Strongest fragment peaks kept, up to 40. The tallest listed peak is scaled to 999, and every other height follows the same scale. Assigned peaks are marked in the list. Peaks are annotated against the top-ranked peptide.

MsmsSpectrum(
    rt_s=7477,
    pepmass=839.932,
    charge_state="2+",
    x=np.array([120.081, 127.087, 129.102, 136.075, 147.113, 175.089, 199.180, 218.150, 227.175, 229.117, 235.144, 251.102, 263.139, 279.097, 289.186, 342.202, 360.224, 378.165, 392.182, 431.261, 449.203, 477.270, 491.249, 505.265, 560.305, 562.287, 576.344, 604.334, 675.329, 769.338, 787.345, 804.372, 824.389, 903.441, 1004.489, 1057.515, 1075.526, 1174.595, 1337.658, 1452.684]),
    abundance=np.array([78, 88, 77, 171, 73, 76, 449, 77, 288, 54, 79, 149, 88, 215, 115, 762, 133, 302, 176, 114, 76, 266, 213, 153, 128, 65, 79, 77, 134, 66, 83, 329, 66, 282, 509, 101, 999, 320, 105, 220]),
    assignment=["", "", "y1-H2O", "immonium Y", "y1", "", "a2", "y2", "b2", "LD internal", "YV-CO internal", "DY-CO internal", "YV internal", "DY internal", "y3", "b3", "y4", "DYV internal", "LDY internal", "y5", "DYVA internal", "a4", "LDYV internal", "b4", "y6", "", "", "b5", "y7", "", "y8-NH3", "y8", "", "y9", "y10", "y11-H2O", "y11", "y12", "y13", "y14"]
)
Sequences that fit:
  LLDYVATVEDEAAAAK (confidence 0.99)
Mods: none
Formula: C74H119N17O27
Calculated mass: 1677.8461 Da
Cleavages seen: 14 of 15
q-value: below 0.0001

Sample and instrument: Species in the dataset: Homo sapiens and Mus musculus. Proteins were subjected to digestion with trypsin. Measurements were performed with Q Exactive as the instrument.